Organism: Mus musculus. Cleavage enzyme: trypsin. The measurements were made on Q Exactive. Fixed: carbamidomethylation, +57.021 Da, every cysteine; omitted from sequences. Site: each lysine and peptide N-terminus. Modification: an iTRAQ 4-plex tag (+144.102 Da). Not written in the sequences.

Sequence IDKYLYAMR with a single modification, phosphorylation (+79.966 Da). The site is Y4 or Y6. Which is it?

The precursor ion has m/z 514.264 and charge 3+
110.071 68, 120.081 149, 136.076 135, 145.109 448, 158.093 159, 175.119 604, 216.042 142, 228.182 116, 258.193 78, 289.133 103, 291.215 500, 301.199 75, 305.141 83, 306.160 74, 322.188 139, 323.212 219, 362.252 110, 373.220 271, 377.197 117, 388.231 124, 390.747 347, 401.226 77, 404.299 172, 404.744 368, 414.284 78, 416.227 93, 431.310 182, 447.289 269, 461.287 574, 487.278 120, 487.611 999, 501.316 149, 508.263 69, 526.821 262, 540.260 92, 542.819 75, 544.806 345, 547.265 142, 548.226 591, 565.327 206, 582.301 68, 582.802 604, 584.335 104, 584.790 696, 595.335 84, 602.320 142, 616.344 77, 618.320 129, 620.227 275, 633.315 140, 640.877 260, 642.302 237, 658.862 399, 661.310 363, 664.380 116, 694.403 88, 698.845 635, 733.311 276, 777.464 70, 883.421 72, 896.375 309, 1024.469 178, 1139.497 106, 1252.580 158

It is on Y6, making the peptide IDKYLY[Phospho]AMR. When tested against b4(2+) at 404.744, b5(2+) at 461.287 and y5 at 733.311, the placement at Y6 holds and the placement at Y4 does not.

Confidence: very high
Peak assignments:
m/z 175.119: y1
m/z 306.160: y2
m/z 377.197: y3
m/z 620.227: y4
m/z 733.311: y5
m/z 896.375: y6
m/z 584.790: y7(2+)
m/z 642.302: y8(2+)
m/z 258.193: b1
m/z 373.220: b2
m/z 323.212: b3(2+)
m/z 404.744: b4(2+)
m/z 461.287: b5(2+)
m/z 582.802: b6(2+)
m/z 618.320: b7(2+)
m/z 158.093: y1-NH3
m/z 289.133: y2-NH3
m/z 508.263: p-H2O(3+)
m/z 664.380: int(DKYL)
m/z 136.076: imm. Y
m/z 216.042: imm. Y(ph)
m/z 145.109: cleaved tag